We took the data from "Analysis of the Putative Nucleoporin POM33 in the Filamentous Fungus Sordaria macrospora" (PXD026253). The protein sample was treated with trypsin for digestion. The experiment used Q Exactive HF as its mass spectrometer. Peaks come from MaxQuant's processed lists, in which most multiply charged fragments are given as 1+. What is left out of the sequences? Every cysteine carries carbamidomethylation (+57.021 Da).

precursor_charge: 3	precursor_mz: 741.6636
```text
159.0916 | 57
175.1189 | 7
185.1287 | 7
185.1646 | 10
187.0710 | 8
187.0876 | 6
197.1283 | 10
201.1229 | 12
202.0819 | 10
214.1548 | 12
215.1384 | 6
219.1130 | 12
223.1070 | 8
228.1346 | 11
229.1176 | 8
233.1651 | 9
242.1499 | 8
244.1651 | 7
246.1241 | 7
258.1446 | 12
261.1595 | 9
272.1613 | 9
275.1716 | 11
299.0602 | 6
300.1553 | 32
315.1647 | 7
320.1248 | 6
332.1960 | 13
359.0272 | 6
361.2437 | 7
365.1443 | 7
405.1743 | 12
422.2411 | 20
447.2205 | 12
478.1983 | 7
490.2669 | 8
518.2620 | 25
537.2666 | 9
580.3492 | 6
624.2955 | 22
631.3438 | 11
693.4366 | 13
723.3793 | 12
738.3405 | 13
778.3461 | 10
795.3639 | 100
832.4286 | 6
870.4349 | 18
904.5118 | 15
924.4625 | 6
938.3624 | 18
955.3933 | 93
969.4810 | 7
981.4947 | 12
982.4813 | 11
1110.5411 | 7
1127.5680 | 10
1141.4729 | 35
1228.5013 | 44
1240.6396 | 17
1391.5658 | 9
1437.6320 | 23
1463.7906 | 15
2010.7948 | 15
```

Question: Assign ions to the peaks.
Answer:
m/z 159.0916: imm(W)
m/z 185.1287: int AL
m/z 187.0710: b2
m/z 201.1229: int DI-CO
m/z 202.0819: int NS
m/z 219.1130: int FA
m/z 228.1346: int LN
m/z 229.1176: int DI
m/z 233.1651: int IF-CO
m/z 258.1446: y2-NH3
m/z 261.1595: int IF
m/z 272.1613: a3
m/z 275.1716: y2
m/z 300.1553: b3
m/z 315.1647: int LNS
m/z 332.1960: int IFA
m/z 365.1443: int NSY
m/z 422.2411: y3
m/z 447.2205: b4
m/z 478.1983: y8^2
m/z 490.2669: a5
m/z 518.2620: b5
m/z 537.2666: y4
m/z 624.2955: y5
m/z 631.3438: b6
m/z 738.3405: y6
m/z 795.3639: y7
m/z 938.3624: y8-NH3
m/z 955.3933: y8
m/z 1141.4729: y9
m/z 1228.5013: y10
m/z 1391.5658: y11

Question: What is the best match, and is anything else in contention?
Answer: ADIFALNSYSWCGNSDFQK
Confidence: 0.99
Other possibilities: nothing close

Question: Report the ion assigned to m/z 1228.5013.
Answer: m/z 1228.5013 is labelled y10, which refers to the last 10 residues (SWCGNSDFQK), charge 1+.

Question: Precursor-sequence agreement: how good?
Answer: Error -2.2 ppm vs. calculated m/z 741.6652.